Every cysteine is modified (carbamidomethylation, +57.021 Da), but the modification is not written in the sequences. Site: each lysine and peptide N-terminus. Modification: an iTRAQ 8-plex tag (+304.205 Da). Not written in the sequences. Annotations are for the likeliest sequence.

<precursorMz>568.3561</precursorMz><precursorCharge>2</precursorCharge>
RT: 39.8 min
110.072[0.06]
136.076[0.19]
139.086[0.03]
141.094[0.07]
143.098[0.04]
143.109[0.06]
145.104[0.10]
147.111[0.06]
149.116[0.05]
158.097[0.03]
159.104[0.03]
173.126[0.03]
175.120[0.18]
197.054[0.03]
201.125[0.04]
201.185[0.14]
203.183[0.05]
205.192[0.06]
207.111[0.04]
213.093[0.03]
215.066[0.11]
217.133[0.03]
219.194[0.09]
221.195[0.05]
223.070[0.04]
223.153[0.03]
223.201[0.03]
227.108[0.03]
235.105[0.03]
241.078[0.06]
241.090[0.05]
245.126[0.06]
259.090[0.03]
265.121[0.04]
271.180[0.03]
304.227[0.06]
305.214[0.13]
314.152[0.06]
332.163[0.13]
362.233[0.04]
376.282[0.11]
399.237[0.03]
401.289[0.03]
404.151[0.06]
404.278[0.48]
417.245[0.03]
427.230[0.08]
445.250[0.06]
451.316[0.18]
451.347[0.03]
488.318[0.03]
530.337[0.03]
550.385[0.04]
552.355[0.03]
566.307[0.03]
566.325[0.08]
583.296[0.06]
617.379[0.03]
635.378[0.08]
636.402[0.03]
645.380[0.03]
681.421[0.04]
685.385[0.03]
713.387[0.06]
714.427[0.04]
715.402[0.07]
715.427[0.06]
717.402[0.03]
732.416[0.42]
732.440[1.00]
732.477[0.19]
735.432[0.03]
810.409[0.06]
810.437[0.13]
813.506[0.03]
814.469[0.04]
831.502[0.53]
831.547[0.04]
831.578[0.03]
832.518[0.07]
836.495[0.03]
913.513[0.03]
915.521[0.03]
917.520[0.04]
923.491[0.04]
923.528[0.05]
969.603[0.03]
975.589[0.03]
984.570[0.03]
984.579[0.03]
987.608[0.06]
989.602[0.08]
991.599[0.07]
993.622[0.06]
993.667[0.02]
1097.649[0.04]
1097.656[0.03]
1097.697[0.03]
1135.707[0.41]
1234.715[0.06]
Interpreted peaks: 175.120 is y1; 401.289 is y3; 488.318 is y4; 635.378 is y5; 732.440 is y6; 404.278 is b1; 735.432 is b4; 271.180 is y2-NH3; 617.379 is y5-H2O; 714.427 is y6-H2O; 715.402 is y6-NH3; 376.282 is a1; 1135.707 is p; 314.152 is int(PFS-H2O); 332.163 is int(PFS); 305.214 is cleaved tag
Top hit: VPFSLLR
Confidence: secure
Mass error: -8.0 ppm; Bond coverage: 5 of 6; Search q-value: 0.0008; Order not fixed by the main ion series: none

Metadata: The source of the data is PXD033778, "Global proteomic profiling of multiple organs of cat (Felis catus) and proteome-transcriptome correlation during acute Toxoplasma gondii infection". The sample is from Felis catus. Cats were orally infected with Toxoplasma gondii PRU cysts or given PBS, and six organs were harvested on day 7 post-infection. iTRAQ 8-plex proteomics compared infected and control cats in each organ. Sample details: time: 7 days post-infection. The proteins were cleaved with trypsin. Mass spectrometer used: TripleTOF 5600.